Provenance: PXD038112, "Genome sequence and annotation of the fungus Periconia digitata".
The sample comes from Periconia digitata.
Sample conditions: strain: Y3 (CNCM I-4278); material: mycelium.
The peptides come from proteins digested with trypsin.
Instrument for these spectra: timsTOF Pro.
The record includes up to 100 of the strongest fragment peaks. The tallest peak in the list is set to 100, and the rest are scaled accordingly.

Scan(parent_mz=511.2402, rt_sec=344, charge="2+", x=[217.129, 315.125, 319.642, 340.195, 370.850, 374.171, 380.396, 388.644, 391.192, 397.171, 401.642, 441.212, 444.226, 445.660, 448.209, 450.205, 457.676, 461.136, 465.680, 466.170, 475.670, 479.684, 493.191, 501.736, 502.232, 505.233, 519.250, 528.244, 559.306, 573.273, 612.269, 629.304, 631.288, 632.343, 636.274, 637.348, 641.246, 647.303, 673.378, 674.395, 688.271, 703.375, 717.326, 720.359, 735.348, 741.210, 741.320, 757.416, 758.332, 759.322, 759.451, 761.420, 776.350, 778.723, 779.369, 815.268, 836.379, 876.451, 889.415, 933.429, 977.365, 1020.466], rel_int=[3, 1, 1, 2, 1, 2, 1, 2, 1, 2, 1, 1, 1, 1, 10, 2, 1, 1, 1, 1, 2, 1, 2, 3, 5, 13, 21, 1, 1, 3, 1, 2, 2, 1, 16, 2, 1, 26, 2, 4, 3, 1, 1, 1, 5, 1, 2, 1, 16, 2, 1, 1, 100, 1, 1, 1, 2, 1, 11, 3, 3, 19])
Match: MIEQAGSER via the M+1 peak 90%
PTMs: none
Elemental formula: C40H69N13O16S
Bond coverage: 6 of 8
Measured neutral mass: 1020.466 Da (M+1 peak)
Annotated peaks: 374.17 -> b3, 391.19 -> y3, 448.21 -> y4, 501.74 -> prec-H2O++, 502.23 -> b4, 519.25 -> y5, 573.27 -> b5, 612.27 -> b6-H2O, 629.30 -> y6-H2O, 647.30 -> y6, 717.33 -> b7, 758.33 -> y7-H2O, 759.32 -> y7-NH3, 776.35 -> y7